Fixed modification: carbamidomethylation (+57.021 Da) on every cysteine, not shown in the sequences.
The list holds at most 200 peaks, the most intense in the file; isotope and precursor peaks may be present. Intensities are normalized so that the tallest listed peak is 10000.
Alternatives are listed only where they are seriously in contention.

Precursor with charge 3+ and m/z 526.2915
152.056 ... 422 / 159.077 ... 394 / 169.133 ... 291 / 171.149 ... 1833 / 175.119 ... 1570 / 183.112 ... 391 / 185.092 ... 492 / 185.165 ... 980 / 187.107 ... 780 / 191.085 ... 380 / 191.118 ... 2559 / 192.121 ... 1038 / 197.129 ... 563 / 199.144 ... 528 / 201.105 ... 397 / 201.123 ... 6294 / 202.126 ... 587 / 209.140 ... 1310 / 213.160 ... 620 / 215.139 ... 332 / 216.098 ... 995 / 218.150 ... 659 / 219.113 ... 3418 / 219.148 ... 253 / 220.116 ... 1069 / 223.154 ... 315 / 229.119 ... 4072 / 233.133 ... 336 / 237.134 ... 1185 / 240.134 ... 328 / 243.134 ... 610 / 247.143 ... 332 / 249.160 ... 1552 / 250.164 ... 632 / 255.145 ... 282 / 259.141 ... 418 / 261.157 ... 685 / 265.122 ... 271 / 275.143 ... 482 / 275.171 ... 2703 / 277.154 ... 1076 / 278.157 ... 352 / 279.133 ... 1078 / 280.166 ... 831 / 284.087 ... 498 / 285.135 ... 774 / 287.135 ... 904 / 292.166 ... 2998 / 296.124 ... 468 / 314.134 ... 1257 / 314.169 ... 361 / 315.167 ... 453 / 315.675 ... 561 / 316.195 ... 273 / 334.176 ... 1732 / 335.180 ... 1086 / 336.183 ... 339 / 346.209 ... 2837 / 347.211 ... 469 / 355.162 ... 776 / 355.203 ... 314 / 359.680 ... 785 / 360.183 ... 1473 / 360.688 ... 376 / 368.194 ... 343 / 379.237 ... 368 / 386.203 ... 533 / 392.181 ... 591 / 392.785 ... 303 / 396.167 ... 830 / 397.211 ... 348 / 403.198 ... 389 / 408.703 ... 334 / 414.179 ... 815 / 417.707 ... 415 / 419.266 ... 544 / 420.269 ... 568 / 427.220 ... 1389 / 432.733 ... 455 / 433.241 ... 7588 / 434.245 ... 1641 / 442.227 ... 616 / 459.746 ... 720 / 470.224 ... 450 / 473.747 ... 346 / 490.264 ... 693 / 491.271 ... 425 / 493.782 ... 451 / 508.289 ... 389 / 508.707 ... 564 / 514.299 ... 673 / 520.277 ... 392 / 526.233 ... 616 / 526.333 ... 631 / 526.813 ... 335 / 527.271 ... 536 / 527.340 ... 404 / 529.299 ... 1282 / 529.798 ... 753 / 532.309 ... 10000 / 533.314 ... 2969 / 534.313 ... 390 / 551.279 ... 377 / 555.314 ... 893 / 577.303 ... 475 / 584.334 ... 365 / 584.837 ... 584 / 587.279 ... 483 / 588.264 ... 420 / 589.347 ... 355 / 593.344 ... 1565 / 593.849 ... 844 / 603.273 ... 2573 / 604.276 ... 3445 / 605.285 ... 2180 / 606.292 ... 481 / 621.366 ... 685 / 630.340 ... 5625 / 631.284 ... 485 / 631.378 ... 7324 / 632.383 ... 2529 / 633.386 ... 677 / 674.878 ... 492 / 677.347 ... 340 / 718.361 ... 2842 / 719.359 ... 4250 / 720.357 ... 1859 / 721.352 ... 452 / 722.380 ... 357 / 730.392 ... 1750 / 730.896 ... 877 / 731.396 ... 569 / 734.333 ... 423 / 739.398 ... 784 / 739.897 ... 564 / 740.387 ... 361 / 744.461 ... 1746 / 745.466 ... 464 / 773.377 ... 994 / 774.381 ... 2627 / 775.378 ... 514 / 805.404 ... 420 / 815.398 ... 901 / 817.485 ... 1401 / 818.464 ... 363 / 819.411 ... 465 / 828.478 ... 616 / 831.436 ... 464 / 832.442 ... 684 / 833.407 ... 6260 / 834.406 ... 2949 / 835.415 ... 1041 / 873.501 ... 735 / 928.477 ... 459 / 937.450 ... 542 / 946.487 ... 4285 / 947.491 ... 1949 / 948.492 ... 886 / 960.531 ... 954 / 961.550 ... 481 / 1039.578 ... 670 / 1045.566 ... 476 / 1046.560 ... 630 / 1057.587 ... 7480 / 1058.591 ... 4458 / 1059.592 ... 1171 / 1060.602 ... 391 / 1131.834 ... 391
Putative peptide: VEYKPSEIVVSAGAK (0.99)
Formula: C71H117N17O23; Precursor error: +1.2 ppm; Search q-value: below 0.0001; Source protein: Probable aspartate/prephenate aminotransferase (aspC, O67781); Location: 88-102; Species: Aquifex aeolicus; Observed mass: 1575.853 Da; Order not fixed by the main ion series: A14-K15
Peak identities: internal SA (159.08) | internal VV-28 (171.15) | internal PS (185.09) | internal IV-28 (185.17) | internal VS (187.11) | internal VV (199.14) | a2 (201.12) | a2 13C (202.13) | internal IV (213.16) | internal EI-28 (215.14) | internal SAG (216.10) | y2 (218.15) | b2 (229.12) | internal EI (243.13) | y3 (275.17) | internal SAGA (287.14) | internal YK (292.17) | internal PSE-18 (296.12) | internal PSE (314.13) | internal VSAG (315.17) | y7(2+) (316.20) | y4 (346.21) | y4 13C (347.21) | b3 (392.18) | internal PSEI (427.22) | y5 (433.24) | y5 13C (434.25) | internal KPSE (442.23) | b8(2+) (473.75) | y6-18 (514.30) | b4 (520.28) | y11(2+) (529.30) | y11(2+) 13C (529.80) | y6 (532.31) | y6 13C (533.31) | y6 13C2 (534.31) | y12-18(2+) (584.33) | y12-17(2+) (584.84) | y12(2+) (593.34) | y12(2+) 13C (593.85) | y7 (631.38) | y7 13C (632.38) | y7 13C2 (633.39) | y13(2+) (674.88) | y14-18(2+) (730.39) | y14-18(2+) 13C (730.90) | y14-18(2+) 13C2 (731.40) | y14(2+) (739.40) | y14(2+) 13C (739.90) | y8 (744.46) | y8 13C (745.47) | a7 (805.40) | b7-18 (815.40) | b7 (833.41) | b7 13C (834.41) | b7 13C2 (835.42) | y9 (873.50) | b8-18 (928.48) | b8 (946.49) | b8 13C (947.49) | b8 13C2 (948.49) | y10 (960.53) | y11-18 (1039.58) | b9 (1045.57) | y11 (1057.59) | y11 13C (1058.59) | y11 13C2 (1059.59) | y11 13C3 (1060.60)

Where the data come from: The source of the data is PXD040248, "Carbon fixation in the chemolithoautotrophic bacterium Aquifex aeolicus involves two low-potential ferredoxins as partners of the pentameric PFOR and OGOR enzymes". The origin of the sample is Aquifex aeolicus. Sample conditions: strain: VF5; material: cells; medium: SME mineral medium with thiosulfate under H2/CO2; time: late exponential phase; extract: total protein extract (5% SDS), S-Trap digestion. Peptides were produced with trypsin as the protease. Measured on Q Exactive (HCD).